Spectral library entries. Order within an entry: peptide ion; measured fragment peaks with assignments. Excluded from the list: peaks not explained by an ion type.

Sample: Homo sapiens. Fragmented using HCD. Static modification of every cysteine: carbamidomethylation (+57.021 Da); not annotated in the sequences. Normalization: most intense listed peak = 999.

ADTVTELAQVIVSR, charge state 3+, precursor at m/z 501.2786
175.1191 (427) <y1>,
185.1647 (110) <int(VI-CO)>,
187.0714 (113) <b2>,
203.1016 (79) <int(TE-CO)>,
213.1593 (117) <int(VI)>,
231.0979 (110) <int(TE)>,
245.1235 (173) <y2-NH3>,
262.1502 (318) <y2>,
270.1078 (137) <b3-H2O>,
288.1189 (71) <b3>,
361.2203 (838) <y3>,
474.3038 (999) <y4>,
573.3738 (786) <y5>,
599.2645 (87) <b6-H2O>,
684.4066 (122) <y6-NH3>,
701.4295 (182) <y6>,
772.4756 (153) <y7>
Certainty: 99%

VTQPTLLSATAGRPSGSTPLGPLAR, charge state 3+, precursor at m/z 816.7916
171.1127 (14) <int(LG)>,
173.1286 (36) <a2>,
175.1189 (23) <y1>,
181.0970 (24) <int(PT-H2O)>,
183.1128 (100) <b2-H2O>,
199.1078 (24) <int(PT)>,
201.1237 (37) <b2>,
230.1136 (22) <int(TQ)>,
311.1714 (116) <b3-H2O>,
329.1837 (18) <b3>,
425.2786 (19) <int(PTLL)>,
513.3156 (20) <y5>,
622.3522 (14) <b6-H2O>,
683.3868 (47) <y14²⁺>,
718.8973 (43) <y15²⁺>,
723.4497 (33) <y7>,
769.4240 (100) <b16²⁺>,
804.9468 (111) <y17²⁺>,
839.4565 (15) <y18-H2O²⁺>,
848.4594 (368) <y18²⁺>,
896.4965 (18) <y19-NH3²⁺>,
905.0025 (255) <y19²⁺>,
961.5453 (105) <y20²⁺>,
968.5551 (21) <y10>,
1012.0695 (102) <y21²⁺>,
1051.5913 (46) <y22-H2O²⁺>,
1052.0892 (75) <y22-NH3²⁺>,
1060.5962 (999) <y22²⁺>,
1116.1124 (39) <y23-NH3²⁺>,
1124.6238 (65) <y23²⁺>,
1152.6387 (54) <y12>
Certainty: 99%

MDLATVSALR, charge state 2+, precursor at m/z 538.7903
157.1328 (60) <int(LA-CO)>,
158.0916 (44) <y1-NH3>,
173.0913 (26) <int(AT)>,
173.1276 (38) <int(TV-CO)>,
175.1181 (223) <y1>,
183.1121 (27) <int(TV-H2O)>,
185.1276 (66) <int(LA)>,
201.1222 (109) <int(TV)>,
219.0787 (209) <a2>,
229.1168 (93) <int(DL)>,
247.0734 (810) <b2>,
268.1643 (42) <int(LAT-H2O)>,
271.1748 (68) <y2-NH3>,
286.1747 (22) <int(LAT)>,
288.2016 (40) <y2>,
300.1537 (66) <int(DLA)>,
314.6909 (53) <y6-H2O²⁺>,
332.1619 (29) <a3>,
342.1471 (26) <b3-H2O>,
342.2128 (26) <y3-NH3>,
350.2091 (55) <y7-H2O²⁺>,
359.2372 (75) <y3>,
360.1566 (335) <b3>,
406.7497 (29) <y8-H2O²⁺>,
429.2425 (60) <y4-NH3>,
446.2700 (486) <y4>,
514.2310 (19) <b5-H2O>,
527.3263 (18) <y5-H2O>,
528.3146 (20) <y5-NH3>,
545.3378 (440) <y5>,
628.3737 (49) <y6-H2O>,
646.3849 (999) <y6>,
699.4109 (175) <y7-H2O>,
717.4214 (821) <y7>,
812.4940 (74) <y8-H2O>,
830.5047 (310) <y8>,
927.5212 (35) <y9-H2O>,
945.5310 (165) <y9>
Certainty: 99%